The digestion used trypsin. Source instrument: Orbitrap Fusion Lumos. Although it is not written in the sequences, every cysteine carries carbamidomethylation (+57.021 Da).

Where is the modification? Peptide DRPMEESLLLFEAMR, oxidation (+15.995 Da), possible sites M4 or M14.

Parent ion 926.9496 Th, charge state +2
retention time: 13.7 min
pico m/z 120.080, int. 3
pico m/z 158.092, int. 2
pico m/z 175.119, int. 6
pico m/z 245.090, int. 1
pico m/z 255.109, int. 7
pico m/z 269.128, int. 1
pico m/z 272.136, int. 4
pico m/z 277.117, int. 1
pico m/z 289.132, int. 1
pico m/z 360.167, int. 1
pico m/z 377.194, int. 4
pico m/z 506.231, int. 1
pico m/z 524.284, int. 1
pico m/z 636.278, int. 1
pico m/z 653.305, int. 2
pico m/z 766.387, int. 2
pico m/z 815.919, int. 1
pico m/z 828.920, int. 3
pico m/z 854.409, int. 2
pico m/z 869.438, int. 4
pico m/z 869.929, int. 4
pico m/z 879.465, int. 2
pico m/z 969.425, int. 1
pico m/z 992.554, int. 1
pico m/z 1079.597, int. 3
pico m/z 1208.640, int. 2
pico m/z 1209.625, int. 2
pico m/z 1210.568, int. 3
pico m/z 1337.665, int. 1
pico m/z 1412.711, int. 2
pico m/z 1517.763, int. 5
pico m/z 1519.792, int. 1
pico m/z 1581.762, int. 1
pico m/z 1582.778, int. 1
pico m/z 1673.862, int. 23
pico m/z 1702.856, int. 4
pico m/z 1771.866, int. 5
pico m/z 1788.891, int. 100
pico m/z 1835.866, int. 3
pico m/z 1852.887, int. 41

Evidence: y3 at 377.194, y9 at 1079.597 and y10 at 1208.640. Fits M4. Does not fit M14. Modification site M4, peptide DRPM(+15.99)EESLLLFEAMR.

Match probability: 99%
Assigned peaks: F immonium at 120.080, y1-17 at 158.092, y1 at 175.119, b2-17 at 255.109, b2 at 272.136, y2-17 at 289.132, y3-17 at 360.167, y3 at 377.194, y4 at 506.231, y5-17 at 636.278, y5 at 653.305, y6 at 766.387, y14(2+) at 869.438, y7 at 879.465, y8 at 992.554, y9 at 1079.597, y10 at 1208.640, y11 at 1337.665, y13-64 at 1517.763, y13 at 1581.762, y13 M+1 at 1582.778, y14-64 at 1673.862, p at 1852.887